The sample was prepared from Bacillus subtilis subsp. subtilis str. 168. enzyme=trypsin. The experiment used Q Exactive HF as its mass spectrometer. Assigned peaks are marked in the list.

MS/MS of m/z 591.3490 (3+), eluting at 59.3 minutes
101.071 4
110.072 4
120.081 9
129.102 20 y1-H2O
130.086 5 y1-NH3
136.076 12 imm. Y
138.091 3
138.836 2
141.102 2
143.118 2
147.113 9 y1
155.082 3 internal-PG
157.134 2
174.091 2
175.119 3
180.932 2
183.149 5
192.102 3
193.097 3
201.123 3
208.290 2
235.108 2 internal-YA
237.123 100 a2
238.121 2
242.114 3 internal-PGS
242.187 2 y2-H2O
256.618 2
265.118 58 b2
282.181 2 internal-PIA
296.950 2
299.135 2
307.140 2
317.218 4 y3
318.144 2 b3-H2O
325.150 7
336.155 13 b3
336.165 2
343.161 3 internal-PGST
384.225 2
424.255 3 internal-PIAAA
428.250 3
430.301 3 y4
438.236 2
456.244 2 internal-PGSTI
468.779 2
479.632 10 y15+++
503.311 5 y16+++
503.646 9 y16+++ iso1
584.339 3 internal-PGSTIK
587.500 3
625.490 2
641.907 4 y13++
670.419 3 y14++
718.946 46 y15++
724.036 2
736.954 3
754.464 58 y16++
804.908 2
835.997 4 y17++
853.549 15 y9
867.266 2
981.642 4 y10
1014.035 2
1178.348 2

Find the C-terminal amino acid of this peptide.
That is lysine (K).

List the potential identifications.
TYAPGSTIKPIAAAIGIK
Match confidence: 0.99
Alternatives: none in contention